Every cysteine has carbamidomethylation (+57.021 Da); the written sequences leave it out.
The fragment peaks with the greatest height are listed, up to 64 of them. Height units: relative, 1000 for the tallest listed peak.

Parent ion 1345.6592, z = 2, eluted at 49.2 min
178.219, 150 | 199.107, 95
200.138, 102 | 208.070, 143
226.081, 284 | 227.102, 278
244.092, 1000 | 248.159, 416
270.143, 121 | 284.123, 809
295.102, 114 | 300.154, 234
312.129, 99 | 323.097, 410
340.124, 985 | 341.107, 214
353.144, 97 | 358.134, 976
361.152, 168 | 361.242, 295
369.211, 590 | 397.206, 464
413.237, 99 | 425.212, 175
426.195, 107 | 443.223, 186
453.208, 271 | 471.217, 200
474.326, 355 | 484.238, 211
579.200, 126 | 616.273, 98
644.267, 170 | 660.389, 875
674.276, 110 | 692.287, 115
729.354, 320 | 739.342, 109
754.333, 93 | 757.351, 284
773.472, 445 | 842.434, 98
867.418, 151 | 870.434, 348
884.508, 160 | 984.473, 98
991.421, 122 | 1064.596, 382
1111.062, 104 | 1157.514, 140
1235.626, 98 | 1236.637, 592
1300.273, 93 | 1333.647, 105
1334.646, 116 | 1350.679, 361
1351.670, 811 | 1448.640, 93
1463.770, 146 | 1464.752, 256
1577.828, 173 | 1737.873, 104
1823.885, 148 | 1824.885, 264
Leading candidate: ENNLPEGISCLINGDYQIGELLTK
Confidence: secure
Not ruled out: none in contention
PTMs: only the fixed ones
Bonds covered: 14 of 23
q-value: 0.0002
Species: Flavobacterium johnsoniae
Order taken from the database: E1-N2, P5-G7, S9-L11, G14-D15, Y16-Q17, G19-E20, T23-K24
Explained peaks: 248.159 = y2, 361.242 = y3, 474.326 = y4, 660.389 = y6, 773.472 = y7, 1064.596 = y9, 1236.637 = y11, 1350.679 = y12, 1463.770 = y13, 244.092 = b2, 358.134 = b3, 471.217 = b4, 754.333 = b7, 867.418 = b8, 884.508 = y8-NH3, 1333.647 = y12-NH3, 226.081 = b2-H2O, 340.124 = b3-H2O, 341.107 = b3-NH3, 453.208 = b4-H2O, 443.223 = a4, 199.107 = internal-PE-CO, 227.102 = internal-PE, 284.123 = internal-PEG, 300.154 = internal-EGI, 361.152 = internal-ISC, 397.206 = internal-LPEG, 413.237 = internal-IGEL, 484.238 = internal-PEGIS, 644.267 = internal-PEGISC, 1334.646 = y12-NH3+i

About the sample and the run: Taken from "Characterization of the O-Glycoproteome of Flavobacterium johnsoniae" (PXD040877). The origin of the sample is Flavobacterium johnsoniae UW101. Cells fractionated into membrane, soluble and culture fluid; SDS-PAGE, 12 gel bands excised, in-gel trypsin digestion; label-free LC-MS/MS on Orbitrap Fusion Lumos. Sample details: strain: UW101; material: soluble fraction; extract: SDS-PAGE gel bands, trypsin digest. Proteins were subjected to digestion with trypsin. The mass spectrometer used for acquisition was Orbitrap Fusion Lumos.